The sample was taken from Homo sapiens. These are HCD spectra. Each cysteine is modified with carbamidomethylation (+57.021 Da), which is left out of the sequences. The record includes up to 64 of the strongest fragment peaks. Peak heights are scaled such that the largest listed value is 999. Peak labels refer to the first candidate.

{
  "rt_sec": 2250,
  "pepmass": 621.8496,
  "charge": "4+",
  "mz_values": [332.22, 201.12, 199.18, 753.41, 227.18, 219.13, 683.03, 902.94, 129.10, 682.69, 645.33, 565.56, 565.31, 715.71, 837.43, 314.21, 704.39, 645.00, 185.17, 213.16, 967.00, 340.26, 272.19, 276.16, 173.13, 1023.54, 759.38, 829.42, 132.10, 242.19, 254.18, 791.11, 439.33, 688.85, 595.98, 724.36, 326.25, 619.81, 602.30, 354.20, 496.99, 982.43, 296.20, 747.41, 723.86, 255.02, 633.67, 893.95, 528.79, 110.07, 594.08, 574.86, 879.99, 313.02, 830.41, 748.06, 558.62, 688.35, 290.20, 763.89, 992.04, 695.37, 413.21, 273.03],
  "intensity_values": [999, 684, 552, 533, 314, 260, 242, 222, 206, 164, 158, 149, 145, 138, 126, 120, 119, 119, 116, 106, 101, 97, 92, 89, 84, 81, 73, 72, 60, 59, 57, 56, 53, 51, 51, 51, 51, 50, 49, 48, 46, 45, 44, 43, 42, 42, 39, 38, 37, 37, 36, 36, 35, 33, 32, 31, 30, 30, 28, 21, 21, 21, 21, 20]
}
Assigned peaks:
a2	199.18
y20(3+)	753.41
b2	227.18
y18(3+) M+1	683.03
y16(2+)	902.94
y18(3+)	682.69
y17(3+) M+1	645.33
y20(4+) M+1	565.56
y20(4+)	565.31
y19(3+)	715.71
y15(2+)	837.43
y17(3+)	645.00
internal LV-CO	185.17
internal LV	213.16
y17(2+)	967.00
b3	340.26
y2	276.16
y18(2+)	1023.54
y13(2+)	759.38
internal IK	242.19
y21(3+)	791.11
b4	439.33
y12(2+) M+1	724.36
internal ILV	326.25
y10(2+)	619.81
y16(3+)	602.30
y8	982.43
y12(2+)	723.86
y16-H2O(2+)	893.95
H immonium	110.07
y15(3+)	558.62
y11(2+)	688.35
y3	413.21
Plausible peptides:
#1 LILVIKMGVAAHKKSHEESHKE - 0.99
PTMs: none; Chemical formula: C110H186N32O31S; Precursor mass error: +0.4 ppm; Explained intensity: 54%; Bond coverage: 14 of 21; Source protein: Protein S100-A8 (S100A8, P05109); Location: 72-93; Species: Homo sapiens; Measured neutral mass: 2483.369 Da; Stretches of unproven order: G8-V9, S15-S19, K21-E22